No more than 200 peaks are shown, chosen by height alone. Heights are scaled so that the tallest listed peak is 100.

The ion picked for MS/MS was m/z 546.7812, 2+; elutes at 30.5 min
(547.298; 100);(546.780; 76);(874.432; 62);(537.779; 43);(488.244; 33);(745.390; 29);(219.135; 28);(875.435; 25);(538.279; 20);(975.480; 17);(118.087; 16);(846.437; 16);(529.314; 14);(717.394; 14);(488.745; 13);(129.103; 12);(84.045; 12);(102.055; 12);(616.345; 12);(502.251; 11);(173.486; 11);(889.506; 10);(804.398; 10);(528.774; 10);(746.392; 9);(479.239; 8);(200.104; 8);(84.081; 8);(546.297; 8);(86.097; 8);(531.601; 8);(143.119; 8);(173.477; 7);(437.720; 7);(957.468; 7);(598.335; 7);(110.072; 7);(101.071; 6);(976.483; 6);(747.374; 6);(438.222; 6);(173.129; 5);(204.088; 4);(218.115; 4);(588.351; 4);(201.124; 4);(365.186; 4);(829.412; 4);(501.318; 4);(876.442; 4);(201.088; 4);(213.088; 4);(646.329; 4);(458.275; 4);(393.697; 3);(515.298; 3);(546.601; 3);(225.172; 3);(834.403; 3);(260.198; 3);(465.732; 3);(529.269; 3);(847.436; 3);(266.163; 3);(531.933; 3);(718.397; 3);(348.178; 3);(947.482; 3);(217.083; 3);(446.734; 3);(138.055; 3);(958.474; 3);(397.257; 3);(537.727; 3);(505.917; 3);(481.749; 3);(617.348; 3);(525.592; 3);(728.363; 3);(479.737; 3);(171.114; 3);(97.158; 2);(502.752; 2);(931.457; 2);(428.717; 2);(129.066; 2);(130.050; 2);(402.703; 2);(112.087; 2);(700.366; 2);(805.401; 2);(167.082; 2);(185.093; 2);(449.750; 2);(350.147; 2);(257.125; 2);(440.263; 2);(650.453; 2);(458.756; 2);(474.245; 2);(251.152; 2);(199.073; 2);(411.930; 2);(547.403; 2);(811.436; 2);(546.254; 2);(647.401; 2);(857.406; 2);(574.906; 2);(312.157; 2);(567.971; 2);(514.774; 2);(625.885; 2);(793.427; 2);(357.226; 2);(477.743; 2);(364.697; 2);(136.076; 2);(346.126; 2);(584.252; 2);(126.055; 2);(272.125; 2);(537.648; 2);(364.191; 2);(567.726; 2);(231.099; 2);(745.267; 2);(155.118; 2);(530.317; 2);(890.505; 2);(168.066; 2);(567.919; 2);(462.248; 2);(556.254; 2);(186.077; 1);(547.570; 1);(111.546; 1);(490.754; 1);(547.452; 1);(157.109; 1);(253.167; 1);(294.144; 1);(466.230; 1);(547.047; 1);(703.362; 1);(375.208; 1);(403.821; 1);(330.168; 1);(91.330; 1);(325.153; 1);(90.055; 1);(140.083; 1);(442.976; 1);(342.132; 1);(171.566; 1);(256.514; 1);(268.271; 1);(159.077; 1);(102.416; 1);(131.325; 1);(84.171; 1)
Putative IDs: {"RLSTASEETV": 0.99}
Modifications: none; Chemical formula: C44H77N13O19; Mass error: +1.8 ppm; Explained intensity: 57%; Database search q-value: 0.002; Protein match: WD repeat-containing protein 62 (WDR62, O43379); Position in protein: 47-56; Protein's organism: Homo sapiens; Measured neutral mass: 1091.548 Da
Peak identities: y1 = 118.09 | y2 = 219.14 | y3 = 348.18 | b3 = 357.23 | b4 = 458.28 | b5 = 529.31 | b6 = 616.35 | b7 = 745.39 | b8 = 874.43 | b8^2 = 437.72 | b9 = 975.48 | b9^2 = 488.24 | y2-H2O = 201.12 | y3-H2O = 330.17 | b2-NH3 = 253.17 | b4-H2O = 440.26 | b6-H2O = 598.34 | b7-NH3 = 728.36 | b7-H2O^2 = 364.19 | b8-NH3 = 857.41 | b8-H2O^2 = 428.72 | b9-H2O = 957.47 | b9-H2O^2 = 479.24 | a5 = 501.32 | a6 = 588.35 | a7 = 717.39 | a8 = 846.44 | a9 = 947.48 | precursor-H2O^2 = 537.78 | precursor^2 = 546.78 | internal AS = 159.08 | internal SE-H2O = 199.07 | internal ET-H2O = 213.09 | internal SE = 217.08 | internal ET = 231.10 | internal SEE = 346.13 | immonium E-H2O = 84.05 | immonium L/I = 86.10 | immonium E = 102.06 | immonium R-NH3 = 112.09 | b8^2 isotope = 438.22 | b9-H2O^2 isotope = 479.74 | b9^2 isotope = 488.75 | b5 isotope = 530.32 | precursor-H2O^2 isotope = 538.28 | b6 isotope = 617.35 | a7 isotope = 718.40 | b7 isotope = 746.39 | a8 isotope = 847.44 | b8 isotope = 875.44 | b8 2nd isotope = 876.44 | b9-H2O isotope = 958.47 | b9 isotope = 976.48

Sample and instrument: In terms of species, the sample is from Homo sapiens. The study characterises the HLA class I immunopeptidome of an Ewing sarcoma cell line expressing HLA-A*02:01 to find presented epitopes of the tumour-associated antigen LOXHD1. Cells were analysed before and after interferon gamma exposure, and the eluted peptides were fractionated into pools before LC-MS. Was there a digestion step? No, the peptides were measured without protease treatment. Precursors were fragmented using HCD; instrument: Orbitrap Fusion.